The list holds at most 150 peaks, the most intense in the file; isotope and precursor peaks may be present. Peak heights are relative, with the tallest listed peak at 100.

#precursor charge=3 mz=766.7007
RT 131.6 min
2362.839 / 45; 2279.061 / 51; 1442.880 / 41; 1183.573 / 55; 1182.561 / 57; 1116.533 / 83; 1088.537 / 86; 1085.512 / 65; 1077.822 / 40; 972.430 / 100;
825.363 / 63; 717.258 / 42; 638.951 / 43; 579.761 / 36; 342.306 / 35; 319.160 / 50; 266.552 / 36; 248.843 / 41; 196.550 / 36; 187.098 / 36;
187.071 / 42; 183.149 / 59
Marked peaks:
y3 319.160
y7 825.363
y8 972.430
y9 1085.512
y10 1182.561
b2 187.071
b10 1116.533
a10 1088.537
y10+i 1183.573
Call: GEDFVDRPSIPLFEETFGDK (prob. 0.90)
Modifications: none
Molecular formula: C104H152N24O35
Calculated monoisotopic mass: 2297.0852 Da
Precursor mass error: -2.1 ppm
Intensity explained: 53%
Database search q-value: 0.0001
Protein: Cytochrome P450 2J6-like (LOC115591998, A0A671W0W8)
Organism: Sparus aurata
Residues whose order the peaks leave open: G1-E2, D3-I10, E14-F17, G18-K20

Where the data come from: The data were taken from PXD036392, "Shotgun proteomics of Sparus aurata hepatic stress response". Species sampled: Sparus aurata. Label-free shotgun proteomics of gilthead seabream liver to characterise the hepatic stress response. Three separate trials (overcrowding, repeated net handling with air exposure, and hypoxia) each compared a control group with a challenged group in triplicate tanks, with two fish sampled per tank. Recorded for this sample: material: liver; trial: overcrowding; time: 54 days. The proteins underwent trypsin digestion. MS instrument: Q Exactive.